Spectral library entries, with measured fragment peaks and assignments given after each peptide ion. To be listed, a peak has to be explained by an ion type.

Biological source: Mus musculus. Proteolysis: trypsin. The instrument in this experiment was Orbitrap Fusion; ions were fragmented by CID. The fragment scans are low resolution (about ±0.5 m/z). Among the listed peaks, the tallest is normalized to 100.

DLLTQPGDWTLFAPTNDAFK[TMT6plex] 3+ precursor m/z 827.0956
(342.36;8) = b3
(376.46;22) = y1
(425.42;6) = b4-H2O
(443.34;13) = b4
(511.57;100) = y7++
(523.50;39) = y2
(524.48;8) = y2 13C
(547.03;86) = y8++
(553.35;15) = b5-H2O
(571.37;30) = b5
(572.41;7) = b5 13C
(594.41;18) = y3
(595.43;6) = y3 13C
(620.60;29) = y9++ or b11++
(677.22;16) = y10++
(709.46;9) = y4
(727.72;24) = y11++
(954.77;56) = y15++
(979.27;11) = b18++
(1010.07;4) = y16-H2O++
(1021.47;30) = y7
(1022.64;18) = y7 13C
(1026.40;8) = b9
(1052.72;13) = b19++
(1069.68;12) = y17++
(1092.46;6) = y8
(1387.48;23) = b12
(1388.48;15) = b12 13C
P(correct): 99%

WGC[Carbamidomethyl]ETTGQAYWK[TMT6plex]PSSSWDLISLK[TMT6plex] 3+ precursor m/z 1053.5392
(376.45;13) = y1
(489.38;10) = y2
(576.48;49) = y3
(577.49;12) = y3 13C
(689.48;28) = y4
(690.53;9) = y4 13C
(802.53;19) = y5
(840.60;30) = b12-H2O++
(910.16;56) = y12++
(917.51;13) = y6
(941.30;36) = b14++
(1003.19;49) = y13++
(1084.73;32) = y14++
(1103.59;9) = y7
(1154.26;9) = b10
(1155.29;7) = b10 13C
(1184.43;14) = y16++
(1190.54;8) = y8
(1212.80;36) = y17++
(1235.55;12) = b19++
(1263.61;47) = y18++
(1292.15;18) = b20++
(1314.06;20) = y19++
(1392.57;10) = b22++
(1461.64;100) = y11
(1462.59;91) = y11 13C
P(correct): 99%